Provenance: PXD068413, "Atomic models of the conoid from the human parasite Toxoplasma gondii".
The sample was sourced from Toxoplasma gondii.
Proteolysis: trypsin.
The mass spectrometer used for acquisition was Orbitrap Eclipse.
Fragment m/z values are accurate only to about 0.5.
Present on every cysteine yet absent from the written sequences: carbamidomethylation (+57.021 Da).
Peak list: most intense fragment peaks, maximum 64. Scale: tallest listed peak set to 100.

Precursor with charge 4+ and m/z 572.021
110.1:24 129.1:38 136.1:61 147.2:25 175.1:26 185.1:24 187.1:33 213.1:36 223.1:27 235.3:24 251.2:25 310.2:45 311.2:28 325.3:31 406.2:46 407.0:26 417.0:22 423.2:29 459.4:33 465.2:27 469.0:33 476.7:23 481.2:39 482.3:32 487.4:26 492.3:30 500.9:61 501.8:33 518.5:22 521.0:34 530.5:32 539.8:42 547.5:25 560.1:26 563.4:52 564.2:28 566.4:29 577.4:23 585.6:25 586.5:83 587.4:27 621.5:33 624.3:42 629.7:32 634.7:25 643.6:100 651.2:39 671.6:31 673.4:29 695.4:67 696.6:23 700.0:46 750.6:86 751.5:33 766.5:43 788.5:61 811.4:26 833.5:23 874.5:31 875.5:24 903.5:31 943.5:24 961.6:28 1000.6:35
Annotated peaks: 147.2 [y1], 310.2 [y2], 423.2 [y3], 673.4 [y5], 788.5 [y6], 903.5 [y7], 1000.6 [y8], 961.6 [b8], 643.6 [b11^2+], 943.5 [b8-18], 577.4 [b10-18^2+], 634.7 [b11-18^2+], 235.3 [a2], 487.4 [a4], 586.5 [y4 or b10^2+], 110.1 [imm H], 136.1 [imm Y]
Ranking:
1) VYDHAHHTPLNPDDSYLYK [99%]
Chemical formula: C104H145N27O32; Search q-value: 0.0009; Protein match: Uncharacterized protein (TGME49_315510, A0A125YVR2); Protein's organism: Toxoplasma gondii; Neutral mass: 2284.055 Da; Order not shown by the fragments: V1-T8, P9-N11, S15-Y16